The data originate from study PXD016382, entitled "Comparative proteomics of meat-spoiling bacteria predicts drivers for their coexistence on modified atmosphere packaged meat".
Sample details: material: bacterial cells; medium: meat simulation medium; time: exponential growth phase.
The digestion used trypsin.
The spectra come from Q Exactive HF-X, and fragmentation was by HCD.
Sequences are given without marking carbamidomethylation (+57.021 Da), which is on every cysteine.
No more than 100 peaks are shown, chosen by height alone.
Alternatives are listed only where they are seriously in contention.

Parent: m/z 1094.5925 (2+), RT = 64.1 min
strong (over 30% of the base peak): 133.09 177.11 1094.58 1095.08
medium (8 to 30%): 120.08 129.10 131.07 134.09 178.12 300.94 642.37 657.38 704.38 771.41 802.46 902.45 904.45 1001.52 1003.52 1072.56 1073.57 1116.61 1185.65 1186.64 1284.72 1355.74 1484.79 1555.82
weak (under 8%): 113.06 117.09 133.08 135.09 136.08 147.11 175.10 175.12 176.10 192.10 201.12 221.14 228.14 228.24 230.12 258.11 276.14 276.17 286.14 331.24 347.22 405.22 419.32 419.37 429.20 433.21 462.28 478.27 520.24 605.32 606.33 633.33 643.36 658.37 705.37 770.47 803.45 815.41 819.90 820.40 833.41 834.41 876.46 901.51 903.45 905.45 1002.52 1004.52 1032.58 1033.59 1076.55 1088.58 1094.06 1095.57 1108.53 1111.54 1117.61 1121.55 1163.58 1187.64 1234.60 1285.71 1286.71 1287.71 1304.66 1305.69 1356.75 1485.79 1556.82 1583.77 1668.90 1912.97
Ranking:
#1 FKEDLAEAVIAVMEPIQER [90%]
Mods: none
Formula: C97H158N24O31S
Calculated mass: 2187.1246 Da
Intensity explained: 54%
Order not shown by the fragments: F1-K2, P15-E18
Fragment annotation:
y(1)+ +R: 175.12
y(5)+: 642.37
y(6)+ +E: 771.41
y(7)+ +M: 902.45
y(8)+ +V: 1001.52
y(9)+ +A: 1072.56
y(10)+ +I: 1185.65
y(11)+ +V: 1284.72
y(12)+ +A: 1355.74
y(13)+ +E: 1484.79
y(14)+ +A: 1555.82
y(15)+ +L: 1668.90
y(17)+ +ED: 1912.97
b(2)+ +FK: 276.17
b(3)+ +E: 405.22
b(4)+ +D: 520.24
b(5)+ +L: 633.33
b(6)+ +A: 704.38
b(7)+ +E: 833.41
b(8)+ +A: 904.45
b(9)+ +V: 1003.52
b(10)+ +I: 1116.61
b(12)+ +AV: 1286.71
b(7)-H2O+: 815.41
a(8)+: 876.46
precursor++: 1094.58
int QE-CO: 230.12
int QE: 258.11
int EDLA: 429.20
Imm-F: 120.08
b(6)+ M+1: 705.37
b(7)+ M+1: 834.41
y(7)+ M+1: 903.45
b(8)+ M+1: 905.45
y(8)+ M+1: 1002.52
y(9)+ M+1: 1073.57
precursor++ M+1: 1095.08
precursor++ M+2: 1095.57
b(10)+ M+1: 1117.61
y(10)+ M+1: 1186.64
y(10)+ M+2: 1187.64
b(12)+ M+1: 1287.71
y(12)+ M+1: 1356.75
y(13)+ M+1: 1485.79
y(14)+ M+1: 1556.82